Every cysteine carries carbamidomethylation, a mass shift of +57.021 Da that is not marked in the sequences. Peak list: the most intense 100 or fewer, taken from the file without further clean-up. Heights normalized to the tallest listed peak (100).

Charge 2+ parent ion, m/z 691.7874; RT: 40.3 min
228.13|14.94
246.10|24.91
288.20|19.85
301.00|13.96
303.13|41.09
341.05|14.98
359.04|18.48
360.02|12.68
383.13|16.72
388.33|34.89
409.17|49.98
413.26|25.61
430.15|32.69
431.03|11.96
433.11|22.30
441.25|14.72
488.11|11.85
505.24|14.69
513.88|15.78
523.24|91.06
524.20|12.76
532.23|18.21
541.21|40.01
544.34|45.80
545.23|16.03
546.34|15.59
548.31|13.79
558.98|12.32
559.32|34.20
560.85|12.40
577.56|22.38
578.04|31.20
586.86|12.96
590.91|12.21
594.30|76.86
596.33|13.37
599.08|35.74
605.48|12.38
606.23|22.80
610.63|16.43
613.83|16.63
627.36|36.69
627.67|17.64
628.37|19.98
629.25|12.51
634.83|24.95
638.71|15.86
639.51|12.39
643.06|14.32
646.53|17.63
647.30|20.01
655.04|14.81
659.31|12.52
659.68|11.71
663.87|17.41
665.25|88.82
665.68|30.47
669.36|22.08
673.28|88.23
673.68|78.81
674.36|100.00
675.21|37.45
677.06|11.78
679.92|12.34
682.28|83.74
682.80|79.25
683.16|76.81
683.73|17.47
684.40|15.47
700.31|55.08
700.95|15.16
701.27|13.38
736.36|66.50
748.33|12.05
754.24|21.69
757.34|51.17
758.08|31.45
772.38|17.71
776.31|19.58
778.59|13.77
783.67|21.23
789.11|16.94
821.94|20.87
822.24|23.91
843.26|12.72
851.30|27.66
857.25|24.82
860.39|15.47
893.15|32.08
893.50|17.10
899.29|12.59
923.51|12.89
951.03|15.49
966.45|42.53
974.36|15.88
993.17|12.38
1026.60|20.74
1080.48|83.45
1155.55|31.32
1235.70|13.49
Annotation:
mz,ion
246.10,y2 +AR
409.17,y3 +Y
523.24,y4 +N
594.30,y5 +A
665.25,y6 +A
736.36,y7 +A
851.30,y8 +D
966.45,y9 +D
1080.48,y10 +N
541.21,y10 2+
606.23,y11 2+ +M
634.83,y12 2+ +G
303.13,b3 +NGM
532.23,b5 +ND
647.30,b6 +D
860.39,b9 +AAA
974.36,b10 +N
228.13,y2-H2O
505.24,y4-H2O
843.26,b9-NH3
682.80,prec-H2O 2+
524.20,y4 isotope
Candidate: NGMNDDAAANYAR, almost certain, 99%
Formula: C54H83N19O22S | Calculated monoisotopic mass: 1381.5681 Da | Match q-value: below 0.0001 | Protein match: Uncharacterized protein (AB1Y20_015276, A0AB34K085) | Position in protein: 330-342 | Precursor neutral mass: 1381.560 Da | Residues whose order the peaks leave open: A12-R13

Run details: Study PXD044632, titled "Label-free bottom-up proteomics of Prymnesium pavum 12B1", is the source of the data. Sample: Prymnesium parvum. Conditions of this sample: strain: 12B1; material: lyophilized cell pellet; extract: tryptic peptides (urea/SDS lysate). Peptides were generated by digestion with trypsin. Instrument: Orbitrap Fusion; fragmentation: CID. Fragment tolerance: 0.5 m/z.